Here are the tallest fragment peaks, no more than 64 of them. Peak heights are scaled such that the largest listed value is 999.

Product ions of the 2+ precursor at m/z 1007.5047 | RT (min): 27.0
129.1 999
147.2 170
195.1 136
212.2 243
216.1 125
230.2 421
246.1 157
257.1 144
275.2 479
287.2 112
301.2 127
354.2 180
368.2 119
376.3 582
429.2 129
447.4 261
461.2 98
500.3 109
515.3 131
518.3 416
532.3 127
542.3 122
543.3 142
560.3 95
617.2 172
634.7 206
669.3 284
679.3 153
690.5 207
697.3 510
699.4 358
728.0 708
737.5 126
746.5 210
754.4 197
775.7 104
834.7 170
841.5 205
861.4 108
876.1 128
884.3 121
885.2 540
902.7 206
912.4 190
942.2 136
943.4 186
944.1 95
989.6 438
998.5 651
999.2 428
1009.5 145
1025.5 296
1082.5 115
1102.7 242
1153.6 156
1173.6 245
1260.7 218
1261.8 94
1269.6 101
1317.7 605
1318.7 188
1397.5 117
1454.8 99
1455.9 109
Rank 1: MNTGGVHGSALGADEVAATKK (99%)
Formula: C83H140N26O30S
Calculated monoisotopic mass: 2012.9949 Da
Mass error: -0.0 ppm
Cleavages seen: 19 of 20
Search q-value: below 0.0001
Protein match: Transketolase (tkt, A0QWY0)
Protein's organism: Mycolicibacterium smegmatis
Annotation: y1 = 147.2, y2 = 275.2, y3 = 376.3, y4 = 447.4, y5 = 518.3, y7 = 746.5, y8 = 861.4, y10 = 989.6, y11 = 1102.7, y12 = 1173.6, y13 = 1260.7, y14 = 1317.7, y15 = 1454.8, y15^2 = 728.0, y18^2 = 834.7, y19^2 = 885.2, y20^2 = 942.2, b2 = 246.1, b5 = 461.2, b6 = 560.3, b7 = 697.3, b8 = 754.4, b9 = 841.5, b10 = 912.4, b11 = 1025.5, b12 = 1082.5, b13 = 1153.6, b15 = 1397.5, b15^2 = 699.4, y1-18 = 129.1, y4-18 = 429.2, y5-18 = 500.3, y19-18^2 = 876.1, b6-18 = 542.3, b6-17 = 543.3, b7-18 = 679.3, b8-17 = 737.5, a6 = 532.3, a7 = 669.3, precursor-18^2 = 998.5, y13+i = 1261.8, y14+i = 1318.7, y15+i = 1455.9

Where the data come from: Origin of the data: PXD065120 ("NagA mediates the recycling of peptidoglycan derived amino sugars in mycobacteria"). Sample species: Mycolicibacterium smegmatis. The digestion used trypsin. Spectrometer: Orbitrap Fusion. Expect fragment mass errors of up to 0.5 m/z.